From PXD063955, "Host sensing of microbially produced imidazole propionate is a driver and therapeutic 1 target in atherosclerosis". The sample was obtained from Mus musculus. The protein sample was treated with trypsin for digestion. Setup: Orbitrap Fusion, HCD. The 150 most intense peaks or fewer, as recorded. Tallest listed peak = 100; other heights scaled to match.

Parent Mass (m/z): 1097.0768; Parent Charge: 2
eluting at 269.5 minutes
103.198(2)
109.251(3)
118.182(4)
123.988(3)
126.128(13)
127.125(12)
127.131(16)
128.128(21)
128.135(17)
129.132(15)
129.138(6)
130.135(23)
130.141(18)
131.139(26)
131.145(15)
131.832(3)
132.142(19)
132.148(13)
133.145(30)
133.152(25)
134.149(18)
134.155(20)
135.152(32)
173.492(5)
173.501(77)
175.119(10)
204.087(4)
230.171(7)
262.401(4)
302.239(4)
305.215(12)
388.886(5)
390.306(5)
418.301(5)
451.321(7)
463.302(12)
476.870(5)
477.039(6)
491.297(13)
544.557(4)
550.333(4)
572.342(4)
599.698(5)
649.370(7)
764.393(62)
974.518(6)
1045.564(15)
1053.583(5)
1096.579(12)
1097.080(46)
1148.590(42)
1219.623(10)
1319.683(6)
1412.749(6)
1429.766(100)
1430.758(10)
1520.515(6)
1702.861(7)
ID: [TMTpro]-WSADPLAPGAFC[Carbamidomethyl]TQIVR - 0.90
Modifications: a TMTpro tag on the N-terminus and carbamidomethylation on C12; Error: +0.8 ppm; Backbone bonds with an ion: 6 of 16; Source protein: AHNAK nucleoprotein 2 (Ahnak2, A0A7N9VR94); Protein positions: 3214-3230; Organism: Mus musculus; Order not fixed by the main ion series: S2-A3, P5-L6, P8-V16
Interpreted peaks: 126.128 = tag reporter, 127.125 = tag reporter, 127.131 = tag reporter, 128.128 = tag reporter, 128.135 = tag reporter, 129.132 = tag reporter, 129.138 = tag reporter, 130.135 = tag reporter, 130.141 = tag reporter, 131.139 = tag reporter, 131.145 = tag reporter, 132.142 = tag reporter, 132.148 = tag reporter, 133.145 = tag reporter, 133.152 = tag reporter, 134.149 = tag reporter, 134.155 = tag reporter, 135.152 = tag reporter, 175.119 = y1, 305.215 = whole tag, 463.302 = a1, 491.297 = b1, 550.333 = a2, 649.370 = b3, 764.393 = b4, 1045.564 = b7, 1097.080 = p^2, 1148.590 = y10, 1219.623 = y11, 1412.749 = y13-NH3, 1429.766 = y13, 1430.758 = y13 13C, 1702.861 = y16